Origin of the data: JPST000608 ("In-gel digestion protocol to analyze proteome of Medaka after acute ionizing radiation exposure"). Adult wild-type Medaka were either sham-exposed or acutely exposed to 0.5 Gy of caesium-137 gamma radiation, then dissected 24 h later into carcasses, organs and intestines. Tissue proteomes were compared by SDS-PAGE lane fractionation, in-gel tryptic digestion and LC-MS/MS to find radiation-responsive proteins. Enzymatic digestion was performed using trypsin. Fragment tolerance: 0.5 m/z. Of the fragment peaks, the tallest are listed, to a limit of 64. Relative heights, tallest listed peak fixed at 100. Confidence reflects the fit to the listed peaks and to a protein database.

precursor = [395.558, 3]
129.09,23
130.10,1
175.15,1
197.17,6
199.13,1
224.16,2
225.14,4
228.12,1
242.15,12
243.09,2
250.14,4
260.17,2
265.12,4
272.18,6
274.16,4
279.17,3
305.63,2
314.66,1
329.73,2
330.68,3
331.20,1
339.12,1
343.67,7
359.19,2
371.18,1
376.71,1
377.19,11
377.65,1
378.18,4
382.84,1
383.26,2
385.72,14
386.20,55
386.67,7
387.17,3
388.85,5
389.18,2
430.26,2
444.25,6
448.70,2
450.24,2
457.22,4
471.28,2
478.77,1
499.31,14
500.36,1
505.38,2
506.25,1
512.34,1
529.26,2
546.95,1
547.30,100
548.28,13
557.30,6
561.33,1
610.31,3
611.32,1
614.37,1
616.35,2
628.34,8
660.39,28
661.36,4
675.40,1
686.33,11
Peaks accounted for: y4²⁺ 250.14, y2 272.18, b5²⁺ 279.17, b6²⁺ 343.67, y3 386.20, b4 444.25, b8²⁺ 457.22, y4 499.31, y4 iso1 500.36, b5 557.30, y5-H2O 610.31, y5-H2O iso1 611.32, y5 628.34, b6 686.33
Plausible peptides:
- SKEVLEINPR - 99%
Mods: none; Share of listed intensity explained: 31%; Bond coverage: 5 of 9; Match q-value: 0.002; Measured neutral mass: 1183.652 Da